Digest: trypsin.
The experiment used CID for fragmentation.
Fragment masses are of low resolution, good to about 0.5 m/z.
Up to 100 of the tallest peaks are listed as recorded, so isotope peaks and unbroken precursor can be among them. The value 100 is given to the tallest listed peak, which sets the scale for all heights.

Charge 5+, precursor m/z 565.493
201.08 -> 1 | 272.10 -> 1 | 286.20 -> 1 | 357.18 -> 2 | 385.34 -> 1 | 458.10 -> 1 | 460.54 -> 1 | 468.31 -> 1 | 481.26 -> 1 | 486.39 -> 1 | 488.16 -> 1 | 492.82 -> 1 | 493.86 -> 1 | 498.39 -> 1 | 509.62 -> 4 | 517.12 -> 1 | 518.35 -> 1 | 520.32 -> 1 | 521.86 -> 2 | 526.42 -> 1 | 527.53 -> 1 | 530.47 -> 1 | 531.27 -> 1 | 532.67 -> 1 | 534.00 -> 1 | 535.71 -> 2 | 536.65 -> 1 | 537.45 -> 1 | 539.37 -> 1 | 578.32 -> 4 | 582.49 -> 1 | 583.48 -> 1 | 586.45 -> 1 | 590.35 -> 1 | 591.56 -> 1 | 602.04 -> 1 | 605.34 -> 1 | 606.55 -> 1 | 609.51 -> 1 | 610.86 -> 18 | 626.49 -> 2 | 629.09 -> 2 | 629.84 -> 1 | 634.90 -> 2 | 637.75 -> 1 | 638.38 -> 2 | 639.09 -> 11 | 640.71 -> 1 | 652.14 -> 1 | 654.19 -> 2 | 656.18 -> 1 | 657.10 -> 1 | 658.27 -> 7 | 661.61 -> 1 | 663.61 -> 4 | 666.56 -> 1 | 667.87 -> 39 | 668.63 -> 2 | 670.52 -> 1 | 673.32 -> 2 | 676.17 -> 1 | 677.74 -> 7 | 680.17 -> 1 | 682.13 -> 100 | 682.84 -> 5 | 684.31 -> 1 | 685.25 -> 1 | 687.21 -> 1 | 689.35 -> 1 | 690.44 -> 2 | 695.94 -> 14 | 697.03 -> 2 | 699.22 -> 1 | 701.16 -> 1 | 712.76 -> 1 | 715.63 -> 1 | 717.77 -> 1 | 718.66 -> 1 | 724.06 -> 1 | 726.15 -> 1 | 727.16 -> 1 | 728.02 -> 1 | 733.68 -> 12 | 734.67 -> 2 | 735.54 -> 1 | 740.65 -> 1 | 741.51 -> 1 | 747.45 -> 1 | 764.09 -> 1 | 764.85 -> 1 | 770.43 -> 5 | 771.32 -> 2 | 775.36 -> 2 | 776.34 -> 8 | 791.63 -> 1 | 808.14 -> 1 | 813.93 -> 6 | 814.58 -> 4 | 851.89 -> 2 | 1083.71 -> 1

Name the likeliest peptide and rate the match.
VGDIIQIISKDDHNWWQGKLENSK - confident

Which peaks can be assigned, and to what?
509.62 = y12(3+); 658.27 = y16(3+); 733.68 = y18(3+); 776.34 = y19(3+); 813.93 = y20(3+)

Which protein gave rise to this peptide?
Peripheral plasma membrane protein CASK (Cask, O70589, Mus musculus), residues 642 to 665; it is shared, with other genes numbering 1.

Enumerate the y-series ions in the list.
y12, y16, y18, y19 and y20.

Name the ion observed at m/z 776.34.
m/z 776.34 is labelled y19(3+), which refers to the last 19 residues (QIISKDDHNWWQGKLENSK), charge 3+.